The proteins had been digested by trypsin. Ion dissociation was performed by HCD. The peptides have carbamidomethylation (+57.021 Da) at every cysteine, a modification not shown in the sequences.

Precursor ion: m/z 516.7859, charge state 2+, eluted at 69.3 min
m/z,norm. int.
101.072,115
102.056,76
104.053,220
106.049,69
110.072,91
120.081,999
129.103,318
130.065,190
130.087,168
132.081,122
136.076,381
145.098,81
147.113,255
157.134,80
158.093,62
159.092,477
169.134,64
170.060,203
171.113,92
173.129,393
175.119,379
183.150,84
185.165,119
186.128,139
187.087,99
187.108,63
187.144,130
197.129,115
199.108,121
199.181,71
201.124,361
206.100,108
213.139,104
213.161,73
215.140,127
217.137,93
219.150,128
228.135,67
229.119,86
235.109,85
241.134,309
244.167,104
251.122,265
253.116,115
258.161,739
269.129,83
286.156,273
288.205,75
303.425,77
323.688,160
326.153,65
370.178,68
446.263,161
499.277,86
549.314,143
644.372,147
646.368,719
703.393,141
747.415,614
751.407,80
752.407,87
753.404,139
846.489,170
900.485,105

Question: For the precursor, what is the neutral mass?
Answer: From (m/z − 1.00728) × 2 we get 1031.557 Da.

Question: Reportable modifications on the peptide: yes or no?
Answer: No.

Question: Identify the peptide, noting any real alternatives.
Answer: WVTPGFGLR
Estimated confidence: very high, 99%
Next best: none

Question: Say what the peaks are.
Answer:
| m/z | ion |
|---|---|
| 120.081 | immonium F |
| 258.161 | a2 |
| 646.368 | y6 |
| 747.415 | y7 |
| 159.092 | immonium W |
| 173.129 | int VT-CO |
| 175.119 | y1 |
| 201.124 | int VT |
| 286.156 | b2 |
| 846.489 | y8 |
| 323.688 | y6^2 |
| 549.314 | y5 |
| 199.108 | int TP |
| 171.113 | int GL |
| 288.205 | y2 |
| 158.093 | y1-NH3 |

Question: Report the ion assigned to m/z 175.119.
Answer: The identity of the m/z 175.119 peak is y1: the last residue (R), charge 1+.

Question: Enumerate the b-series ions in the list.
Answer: b2.

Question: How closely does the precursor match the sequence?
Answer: Against the calculated m/z of 516.7849, the error is +1.9 ppm.